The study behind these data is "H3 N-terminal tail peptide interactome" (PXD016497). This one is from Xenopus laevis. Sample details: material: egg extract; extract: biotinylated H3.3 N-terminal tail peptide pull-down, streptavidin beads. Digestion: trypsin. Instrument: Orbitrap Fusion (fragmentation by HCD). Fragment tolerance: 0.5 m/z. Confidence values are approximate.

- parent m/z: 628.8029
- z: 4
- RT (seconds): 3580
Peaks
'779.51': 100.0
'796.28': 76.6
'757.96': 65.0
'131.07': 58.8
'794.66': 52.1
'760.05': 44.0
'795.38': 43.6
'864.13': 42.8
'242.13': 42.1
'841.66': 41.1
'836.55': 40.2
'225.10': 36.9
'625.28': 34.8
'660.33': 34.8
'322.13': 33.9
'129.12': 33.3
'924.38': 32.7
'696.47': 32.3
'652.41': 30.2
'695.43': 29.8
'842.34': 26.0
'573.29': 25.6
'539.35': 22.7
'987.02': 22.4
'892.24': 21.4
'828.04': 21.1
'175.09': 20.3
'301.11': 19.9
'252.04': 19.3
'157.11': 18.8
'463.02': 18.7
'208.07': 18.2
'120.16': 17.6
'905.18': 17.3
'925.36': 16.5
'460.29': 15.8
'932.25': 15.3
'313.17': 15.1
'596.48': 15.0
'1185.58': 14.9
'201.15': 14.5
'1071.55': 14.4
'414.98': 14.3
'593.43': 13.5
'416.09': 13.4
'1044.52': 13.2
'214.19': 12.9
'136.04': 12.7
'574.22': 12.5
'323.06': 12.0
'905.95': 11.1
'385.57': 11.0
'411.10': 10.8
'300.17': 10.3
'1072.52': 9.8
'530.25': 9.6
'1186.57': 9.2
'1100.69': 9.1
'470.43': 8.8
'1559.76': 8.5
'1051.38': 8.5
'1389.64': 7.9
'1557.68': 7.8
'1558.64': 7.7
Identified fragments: 175.09 [y1 +R]; 322.13 [y2 +F]; 796.28 [y6]; 924.38 [y7 +K]; 1071.55 [y8 +F]; 1185.58 [y9 +N]; 593.43 [y9²⁺]; 1389.64 [y11 +GF]; 695.43 [y11²⁺]; 1557.68 [y13 +PA]; 779.51 [y13²⁺]; 836.55 [y14²⁺ +N]; 905.18 [y15²⁺ +H]; 696.47 [y17³⁺ +DY]; 1100.69 [y18²⁺ +L]; 757.96 [y19³⁺ +A]; 242.13 [b2 +LQ]; 313.17 [b3 +A]; 795.38 [b14²⁺]; 573.29 [b15³⁺ +K]; 225.10 [b2-NH3]; 214.19 [a2]; 157.11 [y1-H2O or b3²⁺]; 120.16 [immonium F]; 136.04 [immonium Y]; 925.36 [y7 M+1]; 1072.52 [y8 M+1]; 1186.57 [y9 M+1]; 1558.64 [y13 M+1]
Rank 1: LQALDYHNPAGFNFKDETEFR
ID confidence: 99%
Modifications: none; Elemental formula: C114H162N30O35; Theoretical neutral mass: 2511.1819 Da; Mass error: +0.2 ppm; Explained intensity: 51%; Bond coverage: 13 of 20; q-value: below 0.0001; Precursor neutral mass: 2511.182 Da; Order not shown by the fragments: L1-Q2, D5-Y6, P9-A10, G11-F12, D16-E19